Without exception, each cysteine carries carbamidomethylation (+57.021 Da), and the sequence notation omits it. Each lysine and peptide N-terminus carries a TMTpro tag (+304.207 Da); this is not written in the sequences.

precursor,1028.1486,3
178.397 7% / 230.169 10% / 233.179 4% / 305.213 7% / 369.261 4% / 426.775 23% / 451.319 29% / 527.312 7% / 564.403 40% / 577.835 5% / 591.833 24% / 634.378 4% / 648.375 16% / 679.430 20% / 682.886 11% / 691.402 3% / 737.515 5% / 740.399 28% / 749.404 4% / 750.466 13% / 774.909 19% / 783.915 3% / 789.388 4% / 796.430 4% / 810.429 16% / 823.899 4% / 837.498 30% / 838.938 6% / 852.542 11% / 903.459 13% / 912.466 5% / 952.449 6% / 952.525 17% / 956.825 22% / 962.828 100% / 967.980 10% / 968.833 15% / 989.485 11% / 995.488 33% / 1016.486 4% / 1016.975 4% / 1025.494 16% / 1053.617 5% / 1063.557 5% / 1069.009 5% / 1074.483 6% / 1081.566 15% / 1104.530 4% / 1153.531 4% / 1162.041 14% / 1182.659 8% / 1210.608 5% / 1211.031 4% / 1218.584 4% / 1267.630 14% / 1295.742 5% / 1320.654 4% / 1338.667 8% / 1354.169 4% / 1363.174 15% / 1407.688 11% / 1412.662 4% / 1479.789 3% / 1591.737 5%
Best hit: KDSNELS(ph)DS(ph)AGEEDSADLK
Probability correct: 99%
Not ruled out: none
PTMs: phosphorylation on S7 and phosphorylation on S9; Molecular formula: C103[13C]21H205N25[15N]6O54P2; Precursor mass error: -0.3 ppm; Explained intensity: 56%; Cleavages seen: 16 of 18; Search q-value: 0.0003; Protein: ATPase MORC2 (MORC2, Q9Y6X9); Residues: 771-789; Protein's organism: Homo sapiens
Ion assignments: 305.21 (intact tag), 369.26 (b1++), 426.78 (b2++), 451.32 (y1), 527.31 (b4++), 564.40 (y2), 591.83 (b5++), 648.38 (b6++), 679.43 (y3), 682.89 (b7-H3PO4++), 737.52 (b1), 740.40 (b8-H3PO4++), 750.47 (y4), 789.39 (b8++), 823.90 (b9-H3PO4++), 837.50 (y5), 852.54 (b2), 952.45 (b12-H3PO4++), 952.53 (y6), 995.49 (precursor-H3PO4+++), 1016.98 (b13-H3PO4++), 1053.62 (b4), 1063.56 (y7-H2O), 1074.48 (b14-H3PO4++), 1081.57 (y7), 1182.66 (b5), 1210.61 (y8), 1211.03 (b17-H3PO4++), 1267.63 (y9), 1295.74 (b6), 1320.65 (y10-H2O), 1338.67 (y10), 1407.69 (y11-H3PO4), 1479.79 (b8-H3PO4)

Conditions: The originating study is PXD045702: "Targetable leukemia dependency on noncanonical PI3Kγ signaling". Species: Homo sapiens. The sample: extract: phosphopeptide enrichment (Fe-NTA). enzyme=trypsin. Acquisition: HCD on Orbitrap Fusion Lumos.